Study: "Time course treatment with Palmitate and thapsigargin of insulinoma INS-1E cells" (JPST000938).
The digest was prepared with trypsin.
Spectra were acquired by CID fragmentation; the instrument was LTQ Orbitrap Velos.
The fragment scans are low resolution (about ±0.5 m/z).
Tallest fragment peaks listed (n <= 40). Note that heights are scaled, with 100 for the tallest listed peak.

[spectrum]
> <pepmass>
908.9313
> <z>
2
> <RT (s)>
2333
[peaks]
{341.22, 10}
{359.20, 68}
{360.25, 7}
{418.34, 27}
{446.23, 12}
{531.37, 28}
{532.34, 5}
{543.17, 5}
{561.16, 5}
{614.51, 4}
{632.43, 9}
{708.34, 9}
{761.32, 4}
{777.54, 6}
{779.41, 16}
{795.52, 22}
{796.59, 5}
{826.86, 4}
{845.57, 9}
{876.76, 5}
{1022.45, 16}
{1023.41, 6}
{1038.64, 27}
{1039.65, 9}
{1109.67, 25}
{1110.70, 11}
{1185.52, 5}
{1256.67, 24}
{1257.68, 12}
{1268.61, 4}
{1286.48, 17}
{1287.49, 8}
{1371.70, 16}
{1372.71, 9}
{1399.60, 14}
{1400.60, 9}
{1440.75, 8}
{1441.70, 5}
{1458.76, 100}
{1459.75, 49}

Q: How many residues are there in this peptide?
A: Residues: 13.

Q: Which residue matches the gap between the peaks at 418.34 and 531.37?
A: That is a gap of 113.03, so it matches leucine or isoleucine (L/I) (residue mass 113.08).

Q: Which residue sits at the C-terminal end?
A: Residue: glutamine (Q).

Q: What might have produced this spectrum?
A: (+304.21)-IITYNEAM(+15.99)DSPDQ - very strong

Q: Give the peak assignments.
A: 341.22 [y3-H2O]; 359.20 [y3]; 360.25 [y3 iso1]; 418.34 [b1]; 446.23 [y4]; 531.37 [b2]; 532.34 [b2 iso1]; 543.17 [y5-H2O]; 561.16 [y5]; 614.51 [b3-H2O]; 632.43 [b3]; 708.34 [y6]; 761.32 [y7-H2O]; 777.54 [b4-H2O]; 779.41 [y7]; 795.52 [b4]; 796.59 [b4 iso1]; 1022.45 [y9]; 1023.41 [y9 iso1]; 1038.64 [b6]; 1039.65 [b6 iso1]; 1109.67 [b7]; 1110.70 [b7 iso1]; 1185.52 [y10]; 1256.67 [b8]; 1257.68 [b8 iso1]; 1268.61 [y11-H2O]; 1286.48 [y11]; 1287.49 [y11 iso1]; 1371.70 [b9]; 1372.71 [b9 iso1]; 1399.60 [y12]; 1400.60 [y12 iso1]; 1440.75 [b10-H2O]; 1458.76 [b10]; 1459.75 [b10 iso1]